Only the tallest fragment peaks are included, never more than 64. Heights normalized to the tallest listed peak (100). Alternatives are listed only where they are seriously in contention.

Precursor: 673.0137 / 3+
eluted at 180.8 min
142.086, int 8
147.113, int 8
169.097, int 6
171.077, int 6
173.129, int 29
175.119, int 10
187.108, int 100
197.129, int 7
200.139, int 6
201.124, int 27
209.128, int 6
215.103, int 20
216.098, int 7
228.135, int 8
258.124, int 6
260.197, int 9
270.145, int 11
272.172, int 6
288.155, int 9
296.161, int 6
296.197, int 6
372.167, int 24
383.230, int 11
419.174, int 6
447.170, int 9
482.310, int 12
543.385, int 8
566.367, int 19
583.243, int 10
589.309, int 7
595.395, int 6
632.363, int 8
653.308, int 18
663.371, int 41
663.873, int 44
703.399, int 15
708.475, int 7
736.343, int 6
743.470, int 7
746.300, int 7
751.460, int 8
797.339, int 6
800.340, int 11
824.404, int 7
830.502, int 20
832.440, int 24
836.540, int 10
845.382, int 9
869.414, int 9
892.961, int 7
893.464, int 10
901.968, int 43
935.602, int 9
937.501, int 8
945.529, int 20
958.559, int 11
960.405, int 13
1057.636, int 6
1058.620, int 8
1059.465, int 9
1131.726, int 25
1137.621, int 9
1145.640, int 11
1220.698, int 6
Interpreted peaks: y1 +K at 147.113 | y2 +L at 260.197 | y5 +LAV at 543.385 | y7 +AE at 743.470 | y8 +S at 830.502 | y9 +Q at 958.559 | y10 +V at 1057.636 | y11 +Y at 1220.698 | y17++ at 901.968 | b2 +DV at 215.103 | b8 at 797.339 | b9 +Y at 960.405 | b10 +V at 1059.465 | y17-H2O++ at 892.961 | y17-NH3++ at 893.464 | a2 at 187.108 | int. HAY at 372.167
Proposed sequence: DVGSETHAYVQSAELAVLK (very high, 99%)
Mods: none | Elemental formula: C88H141N23O31 | Error: +1.4 ppm | Share of listed intensity explained: 36% | Backbone bonds with an ion: 9 of 18 | Order not fixed by the main ion series: D1-V2, G3-A8, A13-E14, L15-V17

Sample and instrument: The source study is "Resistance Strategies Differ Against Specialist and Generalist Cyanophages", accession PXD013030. Conditions of this sample: organism: Synechococcus; treatment: cyanophage infection. The digest was prepared with trypsin. These are HCD spectra acquired on Q Exactive.